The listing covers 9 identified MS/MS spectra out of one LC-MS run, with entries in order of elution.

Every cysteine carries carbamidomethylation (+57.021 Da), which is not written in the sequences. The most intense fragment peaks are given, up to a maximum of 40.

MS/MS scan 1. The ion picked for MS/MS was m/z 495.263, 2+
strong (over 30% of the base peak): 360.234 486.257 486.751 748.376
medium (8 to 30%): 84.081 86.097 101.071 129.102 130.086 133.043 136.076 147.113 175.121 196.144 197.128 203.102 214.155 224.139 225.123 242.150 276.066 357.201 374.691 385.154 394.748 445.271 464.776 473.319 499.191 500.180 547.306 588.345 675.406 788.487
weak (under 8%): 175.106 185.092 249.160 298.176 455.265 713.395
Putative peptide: QLCDIGKR
Posterior probability: 99%
Intensity explained: 68%
Matched peaks: immonium K-NH3 = 84.08, immonium L/I = 86.10, a1 = 101.07, immonium C(cam) = 133.04, y1 = 175.12, a2 = 214.16, b2-H2O = 224.14, b2-NH3 = 225.12, b2 = 242.15, internal-CD = 276.07, y3 = 360.23, y6^2 = 374.69, b3-NH3 = 385.15, y4 = 473.32, precursor-H2O^2 = 486.26, precursor-NH3^2 = 486.75, b4-H2O = 499.19, b4-NH3 = 500.18, y5 = 588.35, y6 = 748.38

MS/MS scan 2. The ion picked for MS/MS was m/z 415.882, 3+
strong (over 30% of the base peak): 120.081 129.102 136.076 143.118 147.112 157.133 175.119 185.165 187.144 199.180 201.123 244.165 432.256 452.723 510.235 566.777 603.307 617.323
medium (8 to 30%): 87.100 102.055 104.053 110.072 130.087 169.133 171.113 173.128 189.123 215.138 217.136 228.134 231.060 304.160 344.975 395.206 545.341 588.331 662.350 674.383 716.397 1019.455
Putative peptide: IIDDDELKER
Posterior probability: 99%
Intensity explained: 31%
Matched peaks: immonium E = 102.06, y1 = 175.12, a2 = 199.18, y2 = 304.16, y6^2 = 395.21, y3 = 432.26, y7^2 = 452.72, y8^2 = 510.24, y4 = 545.34, y9^2 = 566.78, y5 = 674.38, y8 = 1019.46

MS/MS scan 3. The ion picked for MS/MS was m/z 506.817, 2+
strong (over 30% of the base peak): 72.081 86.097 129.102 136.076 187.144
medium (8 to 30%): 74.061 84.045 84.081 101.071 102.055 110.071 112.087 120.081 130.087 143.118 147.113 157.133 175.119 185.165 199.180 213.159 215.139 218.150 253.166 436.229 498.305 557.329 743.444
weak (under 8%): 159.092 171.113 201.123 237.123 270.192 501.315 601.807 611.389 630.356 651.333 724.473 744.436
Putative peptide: LRLEVLNR
Posterior probability: 99%
Intensity explained: 40%
Matched peaks: immonium V = 72.08, immonium E-H2O = 84.05, immonium L/I = 86.10, immonium E = 102.06, immonium R-NH3 = 112.09, y1 = 175.12, b2-NH3 = 253.17, b2 = 270.19, precursor-NH3^2 = 498.31, y4 = 501.32, b5 = 611.39, y5 = 630.36, b6 = 724.47, y6 = 743.44

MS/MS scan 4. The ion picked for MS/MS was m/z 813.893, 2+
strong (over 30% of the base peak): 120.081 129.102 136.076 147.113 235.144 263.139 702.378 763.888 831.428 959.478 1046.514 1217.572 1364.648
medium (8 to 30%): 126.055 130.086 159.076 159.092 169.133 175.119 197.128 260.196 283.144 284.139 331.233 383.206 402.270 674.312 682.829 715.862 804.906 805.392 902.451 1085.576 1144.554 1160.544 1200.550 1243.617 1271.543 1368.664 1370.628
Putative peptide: VYFGNSGAEGNEAALK
Posterior probability: 99%
Intensity explained: 73%
Matched peaks: immonium F = 120.08, y1-H2O = 129.10, y1-NH3 = 130.09, immonium Y = 136.08, y1 = 147.11, a2 = 235.14, y2 = 260.20, b2 = 263.14, y3 = 331.23, y4 = 402.27, y14-NH3^2 = 674.31, y14^2 = 682.83, y7 = 702.38, y8 = 831.43, y9 = 902.45, y10 = 959.48, y11 = 1046.51, y12 = 1160.54, y13-NH3 = 1200.55, y13 = 1217.57, y14 = 1364.65

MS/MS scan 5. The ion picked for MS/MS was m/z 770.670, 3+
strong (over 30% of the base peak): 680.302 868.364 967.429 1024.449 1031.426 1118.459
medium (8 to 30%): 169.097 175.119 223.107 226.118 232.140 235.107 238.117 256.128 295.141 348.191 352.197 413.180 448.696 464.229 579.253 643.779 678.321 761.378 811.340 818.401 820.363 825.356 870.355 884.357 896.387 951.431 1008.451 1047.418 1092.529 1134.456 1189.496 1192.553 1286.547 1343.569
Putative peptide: TLHPDNM(ox)AAGPASYGMTDTMGR
Posterior probability: 99%
Intensity explained: 76%
Matched peaks: internal-PA = 169.10, y1 = 175.12, internal-AGP = 226.12, y2 = 232.14, internal-PAS-H2O = 238.12, internal-PAS = 256.13, b3 = 352.20, b7^2 = 413.18, b8^2 = 448.70, y4 = 464.23, y5 = 579.25, y12^2 = 643.78, b6 = 678.32, y6 = 680.30, y7 = 811.34, b7 = 825.36, y8 = 868.36, b8 = 896.39, b9 = 967.43, b10 = 1024.45, y9 = 1031.43, y10 = 1118.46, y11 = 1189.50, y12 = 1286.55, y13 = 1343.57

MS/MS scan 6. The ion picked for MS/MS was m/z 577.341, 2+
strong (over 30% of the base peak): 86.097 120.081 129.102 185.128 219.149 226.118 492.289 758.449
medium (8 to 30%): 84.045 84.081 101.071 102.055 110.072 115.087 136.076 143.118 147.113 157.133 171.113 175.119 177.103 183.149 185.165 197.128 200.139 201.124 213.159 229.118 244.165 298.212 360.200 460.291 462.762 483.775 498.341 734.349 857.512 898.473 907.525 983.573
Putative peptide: AVPQLM(ox)PIIR
Posterior probability: 90%
Intensity explained: 37%
Matched peaks: immonium Q-NH3 = 84.05, immonium L/I = 86.10, immonium Q = 101.07, a2 = 143.12, b2 = 171.11, y1 = 175.12, y8-CH4SO^2 = 460.29, y8-NH3^2 = 483.78, y8^2 = 492.29, y4 = 498.34, y8 = 983.57

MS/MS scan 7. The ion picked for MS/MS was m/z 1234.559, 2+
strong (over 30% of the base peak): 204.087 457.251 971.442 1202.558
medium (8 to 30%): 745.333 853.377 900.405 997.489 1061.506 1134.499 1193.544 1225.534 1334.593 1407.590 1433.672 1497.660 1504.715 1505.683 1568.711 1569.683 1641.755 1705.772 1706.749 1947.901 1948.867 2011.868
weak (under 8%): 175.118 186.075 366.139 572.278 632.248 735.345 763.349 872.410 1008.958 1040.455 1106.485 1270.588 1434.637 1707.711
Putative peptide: SGIMCTIHAYTGDQM(ox)TLDGPQR
Posterior probability: 90%
Intensity explained: 74%
Matched peaks: y1 = 175.12, y4 = 457.25, y5 = 572.28, b6-H2O = 632.25, b7-H2O = 745.33, b7 = 763.35, y15^2 = 853.38, a8 = 872.41, b8 = 900.41, b9 = 971.44, y18^2 = 1040.46, y9 = 1061.51, b10 = 1134.50, precursor-CH4SO^2 = 1202.56, precursor-H2O^2 = 1225.53, y12 = 1334.59, b13 = 1407.59, y13-CH4SO = 1433.67, y13 = 1497.66, y14 = 1568.71, y15-CH4SO = 1641.76, y15 = 1705.77, b18 = 2011.87

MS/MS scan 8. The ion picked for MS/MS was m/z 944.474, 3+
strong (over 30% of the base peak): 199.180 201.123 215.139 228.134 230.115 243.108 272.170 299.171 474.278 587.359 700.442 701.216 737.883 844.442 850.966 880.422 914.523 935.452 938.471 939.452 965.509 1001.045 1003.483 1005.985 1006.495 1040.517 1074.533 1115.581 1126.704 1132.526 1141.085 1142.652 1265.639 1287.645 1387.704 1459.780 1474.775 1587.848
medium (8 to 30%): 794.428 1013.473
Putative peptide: QEGCQDIATQLISNMDIDVILGGGRK
Posterior probability: 90%
Intensity explained: 48%
Matched peaks: internal-IS = 201.12, internal-LGG = 228.13, a2 = 230.12, y5 = 474.28, y6 = 587.36, y7 = 700.44, b6-NH3 = 701.22, y14^2 = 737.88, y15^2 = 794.43, y16^2 = 850.97, precursor-H2O^3 = 938.47, y18^2 = 965.51, y19^2 = 1001.05, y11 = 1142.65, y24^2 = 1287.65, y14 = 1474.78, y15 = 1587.85

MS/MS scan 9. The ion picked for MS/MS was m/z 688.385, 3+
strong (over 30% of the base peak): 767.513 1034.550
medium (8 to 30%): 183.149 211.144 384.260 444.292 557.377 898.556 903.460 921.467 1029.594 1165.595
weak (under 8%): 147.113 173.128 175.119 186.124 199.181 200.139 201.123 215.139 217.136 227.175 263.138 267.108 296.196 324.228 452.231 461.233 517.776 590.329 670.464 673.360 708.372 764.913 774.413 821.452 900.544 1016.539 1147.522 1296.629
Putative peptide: EHPLITTELMMPILGIVR
Posterior probability: 99%
Intensity explained: 88%
Matched peaks: y1 = 175.12, internal-PL-CO = 183.15, internal-LI-CO = 199.18, internal-PL = 211.14, internal-IT = 215.14, internal-LI = 227.18, b2 = 267.11, internal-PLI = 324.23, y7^2 = 384.26, y4 = 444.29, b8-H2O^2 = 452.23, b8^2 = 461.23, b9^2 = 517.78, y5 = 557.38, b5 = 590.33, y6 = 670.46, b6-H2O = 673.36, y7 = 767.51, b7-H2O = 774.41, y8 = 898.56, b8-H2O = 903.46, b8 = 921.47, b9-H2O = 1016.54, y9 = 1029.59, b9 = 1034.55, b10 = 1165.60, b11 = 1296.63

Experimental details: Cleaved with trypsin.